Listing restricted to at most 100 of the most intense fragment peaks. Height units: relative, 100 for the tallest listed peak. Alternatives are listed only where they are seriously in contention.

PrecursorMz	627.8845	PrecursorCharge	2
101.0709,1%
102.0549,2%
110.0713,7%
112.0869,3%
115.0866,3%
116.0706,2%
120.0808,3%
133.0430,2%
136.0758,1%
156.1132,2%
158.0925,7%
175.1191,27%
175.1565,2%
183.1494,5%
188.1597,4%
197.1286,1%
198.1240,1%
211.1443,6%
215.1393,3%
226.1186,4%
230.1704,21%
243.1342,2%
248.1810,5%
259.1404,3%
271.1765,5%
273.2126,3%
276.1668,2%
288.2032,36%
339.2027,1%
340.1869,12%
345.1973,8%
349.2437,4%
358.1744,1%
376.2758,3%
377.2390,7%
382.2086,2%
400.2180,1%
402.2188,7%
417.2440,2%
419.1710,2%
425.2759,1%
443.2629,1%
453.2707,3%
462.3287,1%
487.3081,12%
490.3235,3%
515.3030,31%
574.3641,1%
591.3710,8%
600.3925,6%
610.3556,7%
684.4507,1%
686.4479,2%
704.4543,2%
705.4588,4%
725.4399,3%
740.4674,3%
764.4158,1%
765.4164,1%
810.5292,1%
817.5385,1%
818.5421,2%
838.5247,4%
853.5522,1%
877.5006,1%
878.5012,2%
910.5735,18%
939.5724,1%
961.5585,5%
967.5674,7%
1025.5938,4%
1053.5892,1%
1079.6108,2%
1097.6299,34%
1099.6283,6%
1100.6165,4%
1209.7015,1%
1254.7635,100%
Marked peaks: {"102.0549": "imm(E)", "112.0869": "imm(R-17)", "158.0925": "y1-17", "175.1191": "y1", "230.1704": "intact tag", "271.1765": "y2-17", "288.2032": "y2", "340.1869": "int(PLE)", "345.1973": "b1", "400.2180": "y3-17", "402.2188": "b2", "417.2440": "y3", "453.2707": "int(IPLE)", "487.3081": "a3", "515.3030": "b3", "610.3556": "y5-17", "725.4399": "b5", "740.4674": "y6", "810.5292": "a6", "838.5247": "b6", "853.5522": "y7", "910.5735": "y8", "939.5724": "a7", "967.5674": "b7", "1254.7635": "precursor"}
Best candidate: [+229.1629]-DGLIPLEIR [99%]
Precursor mass error: -0.1 ppm; Explained intensity: 64%; Bonds covered: 7 of 8; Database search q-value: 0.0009; Protein match: Methanethiol oxidase (SELENBP1, Q13228); Location: 246-254; Protein's organism: Homo sapiens; Observed mass: 1253.754 Da

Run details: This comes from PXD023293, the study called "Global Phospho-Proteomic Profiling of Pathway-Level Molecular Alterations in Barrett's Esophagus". Sample origin: Homo sapiens. The sample: material: esophageal biopsy; multiplexed: Barrett's esophagus, paired adjacent normal and non-Barrett's control biopsies. Proteolytic enzyme: trypsin. Note that the instrument was Q Exactive HF-X. Multiply charged fragments may be listed at their singly charged m/z, since the data were charge-deconvoluted.